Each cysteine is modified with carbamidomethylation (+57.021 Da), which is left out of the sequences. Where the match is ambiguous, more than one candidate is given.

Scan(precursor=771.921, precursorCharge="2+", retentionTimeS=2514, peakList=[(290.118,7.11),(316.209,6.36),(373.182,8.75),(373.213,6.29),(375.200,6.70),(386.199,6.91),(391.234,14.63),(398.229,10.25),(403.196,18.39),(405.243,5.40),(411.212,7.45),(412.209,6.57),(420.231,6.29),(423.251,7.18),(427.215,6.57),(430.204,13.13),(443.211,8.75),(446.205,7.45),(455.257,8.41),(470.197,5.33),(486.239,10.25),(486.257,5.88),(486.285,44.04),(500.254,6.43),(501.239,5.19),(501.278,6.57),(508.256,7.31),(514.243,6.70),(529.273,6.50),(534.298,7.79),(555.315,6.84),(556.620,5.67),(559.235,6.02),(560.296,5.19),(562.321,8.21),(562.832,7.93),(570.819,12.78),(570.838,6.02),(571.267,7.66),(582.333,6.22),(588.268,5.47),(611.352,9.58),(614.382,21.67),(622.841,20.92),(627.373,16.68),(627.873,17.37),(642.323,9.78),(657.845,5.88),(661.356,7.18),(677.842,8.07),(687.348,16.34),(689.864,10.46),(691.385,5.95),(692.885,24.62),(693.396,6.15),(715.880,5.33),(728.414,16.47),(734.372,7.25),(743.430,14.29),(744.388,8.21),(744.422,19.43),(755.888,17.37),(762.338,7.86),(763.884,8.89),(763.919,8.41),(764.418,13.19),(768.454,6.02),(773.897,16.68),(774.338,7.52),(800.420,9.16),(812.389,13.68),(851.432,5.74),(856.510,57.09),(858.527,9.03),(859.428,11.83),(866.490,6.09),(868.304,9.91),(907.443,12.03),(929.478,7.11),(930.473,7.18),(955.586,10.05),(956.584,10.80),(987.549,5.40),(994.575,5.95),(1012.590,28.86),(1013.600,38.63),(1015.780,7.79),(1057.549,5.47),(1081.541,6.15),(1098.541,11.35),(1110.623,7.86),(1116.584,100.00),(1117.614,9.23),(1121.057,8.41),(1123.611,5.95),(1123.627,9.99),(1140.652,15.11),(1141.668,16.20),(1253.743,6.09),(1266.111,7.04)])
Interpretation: SAMLQGVLEKPLEK
P(correct): 99%
Other contenders: none
PTMs: none; Share of listed intensity explained: 34%; Cleavages seen: 10 of 13; Neutral mass: 1541.827 Da; Peptide ends: one end was not made by the enzyme
Interpreted peaks:
* 856.51 = y7
* 486.29 = y4
* 1012.59 = y9
* 692.89 = y12++
* 614.38 = y5
* 403.20 = b4
* 627.87 = y11++ isotope
* 627.37 = y11++
* 728.41 = y13++
* 687.35 = b7
* 1140.65 = y10
* 743.43 = y6
* 956.58 = y8 isotope
* 689.86 = b13-H2O++
* 955.59 = y8
* 1123.63 = y10-NH3
* 800.42 = b8
* 562.32 = y10-NH3++
* 930.47 = b9 isotope
* 290.12 = b3
* 929.48 = b9
* 1253.74 = y11
* 570.84 = y10++
* 994.58 = y9-H2O

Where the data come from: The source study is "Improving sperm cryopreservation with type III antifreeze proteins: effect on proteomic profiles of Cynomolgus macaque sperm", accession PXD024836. Proteolysis: trypsin. Acquisition instrument: timsTOF Pro.